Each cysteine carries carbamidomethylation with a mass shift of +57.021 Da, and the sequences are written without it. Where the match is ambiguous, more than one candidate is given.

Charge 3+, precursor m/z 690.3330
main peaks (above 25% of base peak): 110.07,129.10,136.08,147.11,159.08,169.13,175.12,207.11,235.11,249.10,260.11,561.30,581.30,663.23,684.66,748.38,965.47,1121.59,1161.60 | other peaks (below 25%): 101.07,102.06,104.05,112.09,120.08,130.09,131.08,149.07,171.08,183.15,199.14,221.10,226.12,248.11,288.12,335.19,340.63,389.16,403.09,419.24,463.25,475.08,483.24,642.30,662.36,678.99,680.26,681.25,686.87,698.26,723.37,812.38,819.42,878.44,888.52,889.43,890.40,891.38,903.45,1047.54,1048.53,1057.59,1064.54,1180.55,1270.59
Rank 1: QHNCGTPLPVSSEKDMIR
ID confidence: near certain
Precursor mass error: -2.8 ppm; Neutral mass: 2067.977 Da; Residues whose order the peaks leave open: Q1-T6, P7-L8, S12-E13, K14-D15, M16-I17
What each peak is: a1 = 101.07; immonium E = 102.06; immonium M = 104.05; immonium H = 110.07; immonium R-17 = 112.09; internal GT-28 = 131.08; internal GT = 159.08; y1 = 175.12; b2-18 = 248.11; b2-17 = 249.10; b6-18^2 = 340.63; b7-18^2 = 389.16; y3 = 419.24; y8^2 = 483.24; y10^2 = 581.30; y5 = 662.36; b6-18 = 680.26; b6-17 = 681.25; precursor-17^3 = 684.66; b6 = 698.26; y7 = 878.44; b8-18 = 890.40; y8 = 965.47; y9 = 1064.54; y10 = 1161.60

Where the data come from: Organism: Homo sapiens. Experimental condition: material: bladder tissue; method: LC-MS/MS, Q Exactive HF. Digestion protease: trypsin. Note that fragmentation was by HCD.